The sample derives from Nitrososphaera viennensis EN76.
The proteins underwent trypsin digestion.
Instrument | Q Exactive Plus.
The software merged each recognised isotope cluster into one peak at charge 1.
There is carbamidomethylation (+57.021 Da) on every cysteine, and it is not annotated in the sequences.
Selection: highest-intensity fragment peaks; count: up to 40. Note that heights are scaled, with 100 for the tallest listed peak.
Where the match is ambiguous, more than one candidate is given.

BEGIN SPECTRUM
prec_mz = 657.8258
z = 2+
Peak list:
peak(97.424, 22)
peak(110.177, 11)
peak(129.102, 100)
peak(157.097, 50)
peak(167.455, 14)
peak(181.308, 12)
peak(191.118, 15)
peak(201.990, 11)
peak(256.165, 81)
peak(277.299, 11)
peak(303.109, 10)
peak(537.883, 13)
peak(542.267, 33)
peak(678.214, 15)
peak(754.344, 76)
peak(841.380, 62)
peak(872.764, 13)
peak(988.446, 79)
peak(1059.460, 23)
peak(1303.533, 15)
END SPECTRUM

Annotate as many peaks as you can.
542.267 is y4, 754.344 is y6, 841.380 is y7, 988.446 is y8, 157.097 is b2, 256.165 is b3, 129.102 is a2

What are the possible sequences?
GVVAFSPDHETR
Probability correct: 0.99
Also possible: none

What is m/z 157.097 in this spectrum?
The signal at m/z 157.097 is annotated b2: the first 2 residues (GV), charge 1+.

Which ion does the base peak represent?
The peak at m/z 129.102 is a2: the first 2 residues (GV), charge 1+, minus CO.

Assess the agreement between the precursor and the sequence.
From the calculated m/z, 657.8255, an error of +0.5 ppm follows.

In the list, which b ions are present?
b2 and b3.